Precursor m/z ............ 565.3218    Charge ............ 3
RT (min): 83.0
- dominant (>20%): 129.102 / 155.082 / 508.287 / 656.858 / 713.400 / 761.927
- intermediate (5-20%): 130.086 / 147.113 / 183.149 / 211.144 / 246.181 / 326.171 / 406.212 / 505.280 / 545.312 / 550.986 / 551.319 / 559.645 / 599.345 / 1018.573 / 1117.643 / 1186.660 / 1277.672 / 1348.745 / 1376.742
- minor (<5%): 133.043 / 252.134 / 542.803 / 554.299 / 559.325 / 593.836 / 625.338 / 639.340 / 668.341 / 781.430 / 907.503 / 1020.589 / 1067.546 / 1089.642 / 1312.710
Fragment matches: 761.927 is y12++, 129.102 is y1-H2O, 508.287 is y12+++, 713.400 is y11++, 656.858 is y10++, 599.345 is y9++, 183.149 is int PL-CO, 406.212 is y3, 147.113 is y1, 559.645 is prec-NH3+++, 326.171 is int PLD, 246.181 is y2, 130.086 is y1-NH3, 505.280 is y4, 211.144 is int PL, 133.043 is immonium C(cam), 1312.710 is y10, 542.803 is y8++, 668.341 is y5, 252.134 is b2-NH3, 781.430 is y6
Top candidate: [+43.0058]-KPLDLFRLYVC[+57.0215]VK
Confidence: 99%
Modifications: carbamylation on the N-terminus and carbamidomethylation on C11
Elemental formula: C79H128N20O19S
Monoisotopic mass: 1692.9385 Da
Mass error: +3.0 ppm
Explained intensity: 74%
Bond coverage: 11 of 12
From protein: AT-rich interactive domain-containing protein 1B (ARID1B, Q8NFD5)
Stretches of unproven order: F6-R7

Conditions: The origin of the sample is Homo sapiens. Sample conditions: strain: U2OS; treatment: untreated; time: 0 h; extract: His10-SUMO-2 conjugate purification (denaturing). Proteins were subjected to digestion with trypsin. Dissociation method: HCD.